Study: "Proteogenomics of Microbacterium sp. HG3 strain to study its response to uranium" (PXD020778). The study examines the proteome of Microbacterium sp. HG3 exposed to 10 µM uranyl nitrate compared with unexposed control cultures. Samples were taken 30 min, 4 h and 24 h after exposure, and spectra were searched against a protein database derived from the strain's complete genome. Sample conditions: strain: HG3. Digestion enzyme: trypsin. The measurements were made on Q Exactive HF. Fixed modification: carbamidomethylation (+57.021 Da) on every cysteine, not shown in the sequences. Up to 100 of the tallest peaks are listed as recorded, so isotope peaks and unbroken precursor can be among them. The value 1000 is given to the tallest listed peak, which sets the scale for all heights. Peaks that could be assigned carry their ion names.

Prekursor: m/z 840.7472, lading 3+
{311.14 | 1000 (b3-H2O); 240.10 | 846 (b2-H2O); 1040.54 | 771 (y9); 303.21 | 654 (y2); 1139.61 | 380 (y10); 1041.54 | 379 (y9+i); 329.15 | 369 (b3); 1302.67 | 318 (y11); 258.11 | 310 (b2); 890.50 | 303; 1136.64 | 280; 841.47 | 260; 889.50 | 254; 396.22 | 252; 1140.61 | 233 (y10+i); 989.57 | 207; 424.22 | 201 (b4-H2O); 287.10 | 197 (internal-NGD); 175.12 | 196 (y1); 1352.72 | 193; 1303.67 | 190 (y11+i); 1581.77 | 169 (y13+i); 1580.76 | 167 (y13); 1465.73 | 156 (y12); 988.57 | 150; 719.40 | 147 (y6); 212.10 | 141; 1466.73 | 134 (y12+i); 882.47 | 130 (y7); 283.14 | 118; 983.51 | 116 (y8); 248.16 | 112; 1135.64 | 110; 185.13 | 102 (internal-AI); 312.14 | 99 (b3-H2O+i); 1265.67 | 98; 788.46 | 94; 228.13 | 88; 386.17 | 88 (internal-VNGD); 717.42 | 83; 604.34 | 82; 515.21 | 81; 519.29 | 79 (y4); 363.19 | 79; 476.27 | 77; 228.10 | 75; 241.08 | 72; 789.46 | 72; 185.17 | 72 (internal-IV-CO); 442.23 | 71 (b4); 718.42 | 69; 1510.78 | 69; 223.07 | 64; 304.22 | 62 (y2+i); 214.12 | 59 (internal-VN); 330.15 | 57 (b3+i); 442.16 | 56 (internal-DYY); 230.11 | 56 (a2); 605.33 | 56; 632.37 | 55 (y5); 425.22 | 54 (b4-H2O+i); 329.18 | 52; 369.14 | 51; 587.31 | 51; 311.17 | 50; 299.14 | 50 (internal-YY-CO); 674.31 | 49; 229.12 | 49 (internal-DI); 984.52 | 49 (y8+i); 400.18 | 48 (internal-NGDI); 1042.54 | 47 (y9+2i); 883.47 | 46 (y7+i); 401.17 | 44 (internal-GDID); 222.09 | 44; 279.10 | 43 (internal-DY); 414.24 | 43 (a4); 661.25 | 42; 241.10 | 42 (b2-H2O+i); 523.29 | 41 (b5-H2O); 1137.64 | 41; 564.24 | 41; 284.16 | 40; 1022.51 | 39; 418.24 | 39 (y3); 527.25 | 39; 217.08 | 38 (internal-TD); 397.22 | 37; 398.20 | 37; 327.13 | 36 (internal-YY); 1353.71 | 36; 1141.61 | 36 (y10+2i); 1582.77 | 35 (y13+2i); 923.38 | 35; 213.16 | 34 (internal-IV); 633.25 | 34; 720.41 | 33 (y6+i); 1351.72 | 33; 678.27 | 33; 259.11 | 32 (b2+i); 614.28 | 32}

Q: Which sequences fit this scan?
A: EQAIVNGDIDYYVGTYSITDKR, probability 0.99
Likely interfering peptide: VAGTSEFVTAIQLDTK/2 at m/z 840.45, with b3 228.13, y2 248.16, b4 329.18, y3 363.19, y4 476.27, y6 717.42, y7 788.46, y8 889.50, y9 988.57, y10 1135.64, y12 1351.72